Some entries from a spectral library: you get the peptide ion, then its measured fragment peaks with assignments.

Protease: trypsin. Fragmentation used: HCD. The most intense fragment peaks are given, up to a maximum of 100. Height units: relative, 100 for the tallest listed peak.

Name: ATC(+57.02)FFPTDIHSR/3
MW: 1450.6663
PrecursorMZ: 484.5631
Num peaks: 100
100.0764 24
102.0555 14
110.0718 26 imm. H
119.0820 12
120.0812 100 imm. F
121.0760 16
127.0869 28
129.1025 75
130.0869 36
133.0434 35 imm. C(cam)
136.0760 59
145.0976 28 a2
147.1131 75
155.0821 13 b2-18
156.0771 24
157.0969 14
157.1335 12
159.0773 30
169.0979 11
169.1335 11
173.0923 20 b2
173.1292 28
175.1194 87 y1
183.1495 22
185.0562 86
185.0931 11
185.1296 14
185.1653 40
187.0716 28
197.0928 15
197.1293 13
200.1091 13 y3^2
200.1404 15
201.1230 29
203.0671 66
211.1445 35
213.1606 31
214.1192 79
215.1393 48
228.1357 15
231.0618 61
240.1347 14
243.1334 46
244.1663 35
260.1973 34
267.1499 17
280.1108 48
282.1822 25
303.3296 11
308.1072 25
314.1352 12
315.1119 11 b3-18
315.1672 14
327.2045 13
332.1104 13
353.2168 13
357.2513 12
367.2373 13
369.2252 46
372.1776 17
399.2099 18 y3
407.2679 25
413.2148 91 y7^2
435.2662 17
455.2356 12
464.7841 11
467.2994 54
482.3105 21
498.7664 12
512.2954 23 y4
513.3528 81
522.2964 26
541.3354 50
570.8223 17
595.3954 12
596.3926 19
623.3419 55
627.3226 26 y5
642.3940 58
654.4155 13
657.3649 11
670.4249 34
681.3180 15
682.3356 28
720.3563 18
724.4340 20
725.4401 58
728.3699 41 y6
737.3618 11
738.3658 92
755.4789 65
768.4611 22
784.4769 19
800.4681 44
825.4230 97 y7
853.3914 16
855.4981 67
869.5182 16
880.4878 24
972.4823 15
Reliability: 0.99

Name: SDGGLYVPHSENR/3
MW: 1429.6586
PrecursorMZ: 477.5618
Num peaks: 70
110.0715 2 imm. H
115.0505 3
115.0868 7
120.0810 2
129.1023 6
130.0860 3
131.0816 2
136.0756 9 imm. Y
141.1022 5
143.0815 19
143.1178 1
147.1127 8
156.0768 2
157.0607 8
169.0970 5
169.1333 2
175.0713 5 a2
175.1190 3 y1
178.3472 1
183.1496 1
197.1285 15
201.1237 1
203.0662 6 b2
228.1337 3
230.0774 1
235.1190 2
235.1448 2
242.1497 11
249.1588 1
260.1977 1
271.1042 1
277.1554 2
289.1608 1 y2
299.0979 1 b4-18
321.6498 3 y5^2
326.6440 1
339.1646 3
339.2398 2
348.2076 2
357.2128 77
357.2519 12
361.1721 3 y6-18^2
363.2029 2
370.1776 11 y6^2
391.1981 2 y10^3
406.7472 4
419.7097 1 y7^2
454.2267 2
458.3005 2
459.3022 3
492.2831 2
505.2355 3 y4
531.2882 1
539.3171 2
545.3298 9
549.3061 3
567.3135 2
585.3240 1
616.3664 14
642.2937 2 y5
669.3942 1
677.3971 2
695.4090 4
713.4188 100
713.5337 1
739.3474 23 y6
739.4973 1
812.4848 4
838.4133 2 y7
1001.4789 2 y8
Reliability: 0.99